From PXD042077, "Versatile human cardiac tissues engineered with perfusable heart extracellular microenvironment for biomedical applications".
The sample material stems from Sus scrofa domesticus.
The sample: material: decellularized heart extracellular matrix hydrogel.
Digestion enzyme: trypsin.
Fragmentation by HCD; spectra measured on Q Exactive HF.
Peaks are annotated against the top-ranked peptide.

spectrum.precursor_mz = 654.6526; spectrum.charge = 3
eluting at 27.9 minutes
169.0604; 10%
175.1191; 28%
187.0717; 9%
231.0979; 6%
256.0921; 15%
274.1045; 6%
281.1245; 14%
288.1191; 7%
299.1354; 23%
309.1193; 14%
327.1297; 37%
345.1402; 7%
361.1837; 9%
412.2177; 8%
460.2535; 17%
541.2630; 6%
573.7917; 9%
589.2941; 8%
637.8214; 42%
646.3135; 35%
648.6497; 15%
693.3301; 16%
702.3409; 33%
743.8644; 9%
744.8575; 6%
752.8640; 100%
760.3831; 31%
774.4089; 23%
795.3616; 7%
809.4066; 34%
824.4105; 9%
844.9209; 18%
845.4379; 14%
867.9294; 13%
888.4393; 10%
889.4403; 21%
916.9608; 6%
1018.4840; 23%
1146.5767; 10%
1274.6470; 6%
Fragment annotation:
ion	m/z
y1 +R	175.1191
y3 +AD	361.1837
y4 +V	460.2535
y5 +E	589.2941
y6 +G	646.3135
y7 +K	774.4089
y8 +D	889.4403
y9 +E	1018.4840
y10 +K	1146.5767
y10^2	573.7917
y12 +GA	1274.6470
y12^2	637.8214
y13^2 +E	702.3409
y14^2 +T	752.8640
y15^2 +L	809.4066
y16^2 +A	844.9209
y17^2 +S	888.4393
y18^2 +G	916.9608
b2 +EG	187.0717
b3 +S	274.1045
b4 +A	345.1402
y13-H2O^2	693.3301
y14-H2O^2	743.8644
b2-H2O	169.0604
b3-H2O	256.0921
b4-H2O	327.1297
b6-H2O	541.2630
parent-H2O^3	648.6497
internal-TE	231.0979
internal-TEG	288.1191
Match: EGSALTEGAKEDKGEVADR, probability 0.99
Mods: none
Formula: C79H132N24O34
Monoisotopic mass: 1960.9338 Da
Precursor error: +1.1 ppm
Cleavages seen: 16 of 18
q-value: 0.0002
Order not shown by the fragments: G8-A9, A17-D18